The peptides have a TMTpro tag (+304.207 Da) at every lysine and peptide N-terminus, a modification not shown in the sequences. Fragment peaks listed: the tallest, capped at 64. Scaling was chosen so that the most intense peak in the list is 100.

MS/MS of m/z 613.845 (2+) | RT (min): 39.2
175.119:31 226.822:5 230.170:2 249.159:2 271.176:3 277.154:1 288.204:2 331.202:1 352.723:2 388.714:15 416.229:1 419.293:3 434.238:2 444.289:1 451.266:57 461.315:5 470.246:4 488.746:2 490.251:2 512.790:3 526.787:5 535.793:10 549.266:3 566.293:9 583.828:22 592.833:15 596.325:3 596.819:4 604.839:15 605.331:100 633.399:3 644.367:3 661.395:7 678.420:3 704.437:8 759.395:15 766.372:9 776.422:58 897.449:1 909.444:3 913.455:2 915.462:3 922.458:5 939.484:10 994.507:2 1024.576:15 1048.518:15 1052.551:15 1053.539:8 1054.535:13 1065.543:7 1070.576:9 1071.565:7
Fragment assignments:
| m/z | ion |
|---|---|
| 175.119 | y1 |
| 288.204 | y2 |
| 451.266 | y3 |
| 566.293 | y4 |
| 766.372 | y6 |
| 461.315 | b1 |
| 661.395 | b3 |
| 776.422 | b4 |
| 388.714 | b4^2+ |
| 939.484 | b5 |
| 470.246 | b5^2+ |
| 526.787 | b6^2+ |
| 271.176 | y2-NH3 |
| 434.238 | y3-NH3 |
| 549.266 | y4-NH3 |
| 644.367 | b3-NH3 |
| 759.395 | b4-NH3 |
| 922.458 | b5-NH3 |
| 633.399 | a3 |
| 604.839 | p-H2O^2+ |
| 605.331 | p-NH3^2+ |
| 249.159 | internal-YL-CO |
| 277.154 | internal-YL |
Rank 1: RAEDYLR 95%
Backbone bonds with an ion: 5 of 6
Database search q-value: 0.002
Observed mass: 1225.675 Da
Residues the ladder does not order: A2-E3

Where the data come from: The proteins had been digested by trypsin. The mass spectrometer was Orbitrap Fusion Lumos.